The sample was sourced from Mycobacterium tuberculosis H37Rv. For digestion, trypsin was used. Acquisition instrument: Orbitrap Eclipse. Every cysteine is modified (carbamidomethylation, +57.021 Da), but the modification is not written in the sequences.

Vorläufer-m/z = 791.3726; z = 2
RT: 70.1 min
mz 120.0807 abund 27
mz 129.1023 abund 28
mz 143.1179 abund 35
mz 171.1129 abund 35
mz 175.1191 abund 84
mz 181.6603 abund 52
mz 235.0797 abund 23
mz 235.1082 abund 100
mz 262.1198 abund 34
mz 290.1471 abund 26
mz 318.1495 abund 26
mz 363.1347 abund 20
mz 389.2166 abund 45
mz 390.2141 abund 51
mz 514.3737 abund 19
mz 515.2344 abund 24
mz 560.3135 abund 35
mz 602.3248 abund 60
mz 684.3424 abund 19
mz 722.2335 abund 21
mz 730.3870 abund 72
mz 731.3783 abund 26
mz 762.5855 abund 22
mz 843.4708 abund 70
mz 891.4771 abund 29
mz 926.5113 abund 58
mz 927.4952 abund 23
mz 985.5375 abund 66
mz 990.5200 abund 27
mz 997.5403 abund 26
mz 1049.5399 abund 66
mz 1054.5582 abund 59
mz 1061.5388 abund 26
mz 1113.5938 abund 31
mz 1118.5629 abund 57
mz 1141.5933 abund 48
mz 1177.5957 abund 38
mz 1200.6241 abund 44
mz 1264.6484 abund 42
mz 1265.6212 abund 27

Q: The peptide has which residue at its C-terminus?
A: Residue: arginine (R).

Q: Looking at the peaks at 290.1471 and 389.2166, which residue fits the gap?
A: Taking the difference yields 99.0695, in agreement with valine (V), residue mass 99.0684.

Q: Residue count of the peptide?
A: It contains 14 residues.

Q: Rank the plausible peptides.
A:
#1 DFNSGAM(ox)IQNVVDR (prob. 99%)

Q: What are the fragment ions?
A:
a2: 235.1082
y1: 175.1191
y6: 730.3870
y7: 843.4708
y5: 602.3248
y8-CH4SO: 926.5113
y10: 1118.5629
y11-CH4SO: 1141.5933
y3: 389.2166
y8: 990.5200
immonium F: 120.0807
y2: 290.1471
y9: 1061.5388
y9-CH4SO: 997.5403
internal SGAM(ox): 363.1347
Further peaks fit a co-eluting peptide: GIM(ox)SGAGTALM(ox)GIGSAR/2 at m/z 791.39, with b2 171.1129, b3 318.1495, y6 560.3135, y9 891.4771, y11 1049.5399, y13 1177.5957